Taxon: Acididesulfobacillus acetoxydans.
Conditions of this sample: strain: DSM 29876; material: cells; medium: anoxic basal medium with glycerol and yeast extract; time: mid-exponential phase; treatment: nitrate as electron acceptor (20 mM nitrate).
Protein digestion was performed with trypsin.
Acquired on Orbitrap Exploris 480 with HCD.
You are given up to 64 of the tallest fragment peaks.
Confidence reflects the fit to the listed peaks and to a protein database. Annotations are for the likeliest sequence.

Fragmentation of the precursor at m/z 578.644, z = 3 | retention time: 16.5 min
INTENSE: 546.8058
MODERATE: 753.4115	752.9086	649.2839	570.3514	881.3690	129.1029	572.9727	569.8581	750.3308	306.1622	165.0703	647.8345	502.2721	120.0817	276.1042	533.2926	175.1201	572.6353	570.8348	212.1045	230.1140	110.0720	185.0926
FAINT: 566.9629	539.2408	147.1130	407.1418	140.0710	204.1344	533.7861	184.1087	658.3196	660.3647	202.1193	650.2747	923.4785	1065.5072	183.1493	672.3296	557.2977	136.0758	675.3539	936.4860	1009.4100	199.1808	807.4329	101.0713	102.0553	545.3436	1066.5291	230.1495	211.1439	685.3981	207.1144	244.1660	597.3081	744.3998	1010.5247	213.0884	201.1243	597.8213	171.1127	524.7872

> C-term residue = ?
That is arginine (R).

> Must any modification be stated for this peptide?
Modifications to report: none.

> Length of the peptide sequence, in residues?
It contains 14 residues.

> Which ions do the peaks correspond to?
y1 +R at 175.1201, y4 +EIK at 545.3436, y5 +D at 660.3647, y6 +F at 807.4329, y7 +E at 936.4860, y8 +E at 1065.5072, y9^2 +K at 597.3081, y10^2 +T at 647.8345, y12^2 +PL at 752.9086, y12^3 at 502.2721, b2 +QT at 230.1140, y12-17^2 at 744.3998, b2-18 at 212.1045, b2-17 at 213.0884, a1 at 101.0713, a2 at 202.1193, prec-18^3 at 572.6353, prec-17^3 at 572.9727, immonium E at 102.0553, immonium F at 120.0817, y12^2+i at 753.4115

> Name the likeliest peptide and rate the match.
QTPLTKEEFDEIKR [confident, 99%]
Probable second peptide in the scan: M[Oxidation]QMTPMDMR [z=2] - y2 at 306.1622, b3 at 407.1418, y5 at 649.2839, y6 at 750.3308, y7 at 881.3690